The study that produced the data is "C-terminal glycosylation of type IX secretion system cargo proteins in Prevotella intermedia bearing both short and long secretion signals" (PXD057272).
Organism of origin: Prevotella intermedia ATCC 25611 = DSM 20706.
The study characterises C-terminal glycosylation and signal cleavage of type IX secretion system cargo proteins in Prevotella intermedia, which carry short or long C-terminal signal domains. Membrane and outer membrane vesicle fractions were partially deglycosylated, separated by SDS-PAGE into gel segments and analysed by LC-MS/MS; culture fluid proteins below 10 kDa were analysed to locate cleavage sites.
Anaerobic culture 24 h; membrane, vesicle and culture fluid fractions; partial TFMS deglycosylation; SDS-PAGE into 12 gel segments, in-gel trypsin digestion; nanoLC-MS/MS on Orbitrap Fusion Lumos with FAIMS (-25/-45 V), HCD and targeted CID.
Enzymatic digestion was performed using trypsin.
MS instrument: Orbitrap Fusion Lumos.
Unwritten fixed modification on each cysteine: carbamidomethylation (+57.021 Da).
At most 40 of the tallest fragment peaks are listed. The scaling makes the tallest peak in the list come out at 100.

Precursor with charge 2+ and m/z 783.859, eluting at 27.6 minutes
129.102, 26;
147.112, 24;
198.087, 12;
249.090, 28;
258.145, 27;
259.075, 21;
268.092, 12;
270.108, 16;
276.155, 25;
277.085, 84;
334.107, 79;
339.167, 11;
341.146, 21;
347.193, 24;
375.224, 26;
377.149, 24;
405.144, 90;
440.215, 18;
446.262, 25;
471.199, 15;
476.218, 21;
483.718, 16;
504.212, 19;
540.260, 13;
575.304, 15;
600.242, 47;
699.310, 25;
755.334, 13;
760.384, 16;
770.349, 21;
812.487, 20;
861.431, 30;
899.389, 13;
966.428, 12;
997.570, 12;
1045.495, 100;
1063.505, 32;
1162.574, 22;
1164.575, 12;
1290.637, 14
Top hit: M[Oxidation]EGAVW[Oxidation]TNAEVAEK
Confidence: fairly high
Modifications: oxidation on M1 and oxidation on W6
Monoisotopic mass: 1565.7032 Da
Cleavages seen: 11 of 13
Matched peaks: 1045.495 y9-H2O, 405.144 b4, 277.085 b2, 334.107 b3, 1063.505 y9, 861.431 y8, 249.090 a2, 258.145 y2-H2O, 129.102 y1-H2O, 276.155 y2, 446.262 y4, 377.149 a4, 147.112 y1, 347.193 y3, 1162.574 y10, 476.218 a5, 259.075 b2-H2O, 341.146 b4-CH4SO, 504.212 b5, 440.215 b5-CH4SO, 760.384 y7, 270.108 b3-CH4SO, 575.304 y5, 1290.637 y12